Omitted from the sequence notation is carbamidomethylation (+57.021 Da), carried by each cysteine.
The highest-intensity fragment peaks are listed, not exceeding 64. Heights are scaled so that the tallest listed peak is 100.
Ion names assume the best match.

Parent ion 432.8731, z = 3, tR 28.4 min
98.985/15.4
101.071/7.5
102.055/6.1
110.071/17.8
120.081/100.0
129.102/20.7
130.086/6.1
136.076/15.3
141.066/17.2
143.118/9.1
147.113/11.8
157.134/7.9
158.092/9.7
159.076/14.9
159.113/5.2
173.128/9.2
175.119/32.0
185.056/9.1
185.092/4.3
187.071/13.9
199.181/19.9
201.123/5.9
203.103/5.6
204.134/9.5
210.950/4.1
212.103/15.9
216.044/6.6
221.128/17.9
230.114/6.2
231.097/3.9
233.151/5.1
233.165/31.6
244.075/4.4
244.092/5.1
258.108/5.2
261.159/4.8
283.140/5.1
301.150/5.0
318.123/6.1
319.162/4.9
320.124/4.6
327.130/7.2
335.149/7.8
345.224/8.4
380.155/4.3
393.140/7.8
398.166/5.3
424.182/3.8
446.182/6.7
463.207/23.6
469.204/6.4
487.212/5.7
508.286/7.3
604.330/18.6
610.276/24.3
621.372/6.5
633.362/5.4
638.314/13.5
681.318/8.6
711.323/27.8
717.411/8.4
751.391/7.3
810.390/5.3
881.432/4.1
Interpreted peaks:
m/z 175.119: y1
m/z 335.149: y2
m/z 463.207: y3
m/z 610.276: y4
m/z 711.323: y5
m/z 810.390: y6
m/z 881.432: y7
m/z 187.071: b2
m/z 258.108: b3
m/z 487.212: b6
m/z 158.092: y1-NH3
m/z 318.123: y2-NH3
m/z 446.182: y3-NH3
m/z 398.166: b5-H2O
m/z 469.204: b6-H2O
m/z 159.076: a2
m/z 230.114: a3
m/z 173.128: internal VT-CO
m/z 201.123: internal VT
m/z 244.092: internal DAG
m/z 301.150: internal AGTA
m/z 101.071: imm(Q)
m/z 120.081: imm(F)
Call: ADAGTAVTFQCR
How sure: near certain
Mods: only the fixed ones; Formula: C53H85N17O19S; Bond coverage: 9 of 11; From protein: Cartilage intermediate layer protein 2 (CILP2, Q8IUL8); Protein positions: 1094-1105; Precursor neutral mass: 1295.597 Da

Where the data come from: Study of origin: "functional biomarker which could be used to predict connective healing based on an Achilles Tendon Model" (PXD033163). Sample from Homo sapiens. The peptides result from digestion with trypsin. Peptide fragmentation: HCD.